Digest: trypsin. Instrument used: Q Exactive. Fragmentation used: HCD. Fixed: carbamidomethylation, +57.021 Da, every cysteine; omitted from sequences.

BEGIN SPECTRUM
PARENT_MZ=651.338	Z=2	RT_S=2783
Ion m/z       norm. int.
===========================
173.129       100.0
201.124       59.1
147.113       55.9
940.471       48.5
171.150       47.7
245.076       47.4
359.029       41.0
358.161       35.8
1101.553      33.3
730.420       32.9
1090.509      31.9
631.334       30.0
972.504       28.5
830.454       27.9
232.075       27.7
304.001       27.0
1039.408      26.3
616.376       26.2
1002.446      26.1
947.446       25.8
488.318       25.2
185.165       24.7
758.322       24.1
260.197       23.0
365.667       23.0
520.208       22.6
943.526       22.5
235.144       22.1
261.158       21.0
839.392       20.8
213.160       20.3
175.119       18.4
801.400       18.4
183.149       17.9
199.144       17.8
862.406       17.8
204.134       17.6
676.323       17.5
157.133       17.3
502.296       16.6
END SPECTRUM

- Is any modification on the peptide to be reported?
  No reportable modification.

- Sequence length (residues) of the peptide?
  11 residues in total.

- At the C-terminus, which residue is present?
  Lysine, K.

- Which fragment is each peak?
  m/z 147.113: y1
m/z 502.296: y4
m/z 631.334: y5
m/z 730.420: y6
m/z 972.504: y8
m/z 1101.553: y9
m/z 201.124: b2
m/z 173.129: a2

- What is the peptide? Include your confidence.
  1) SLENQVENLQK (confidence 98%)

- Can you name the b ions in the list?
  b2.